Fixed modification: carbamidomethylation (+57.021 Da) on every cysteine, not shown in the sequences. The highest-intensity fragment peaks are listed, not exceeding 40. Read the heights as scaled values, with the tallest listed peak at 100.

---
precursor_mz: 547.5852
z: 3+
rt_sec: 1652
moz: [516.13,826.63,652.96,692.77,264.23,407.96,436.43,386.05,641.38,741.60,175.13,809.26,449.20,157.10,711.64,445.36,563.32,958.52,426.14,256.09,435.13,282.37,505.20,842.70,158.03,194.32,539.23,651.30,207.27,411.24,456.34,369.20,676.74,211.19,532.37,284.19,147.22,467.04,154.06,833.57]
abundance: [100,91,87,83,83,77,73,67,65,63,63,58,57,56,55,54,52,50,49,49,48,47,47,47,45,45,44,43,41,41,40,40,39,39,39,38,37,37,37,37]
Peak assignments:
175.13  y(1)
282.37  b(3)
369.20  b(4)
411.24  y(3)
563.32  y(10)^2+
641.38  y(5)
826.63  y(7)
Leading candidate: SGHSFVAEGQDDHVR
Match confidence: 99%
Modified residues: none | Error: -0.1 ppm | Explained intensity: 18% | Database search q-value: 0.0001 | Observed mass: 1639.734 Da | Order not shown by the fragments: S1-H3, V6-E8, G9-Q10, H13-V14

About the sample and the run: Protease used: trypsin. For these spectra the fragmentation method was HCD. Fragment m/z values are accurate only to about 0.5.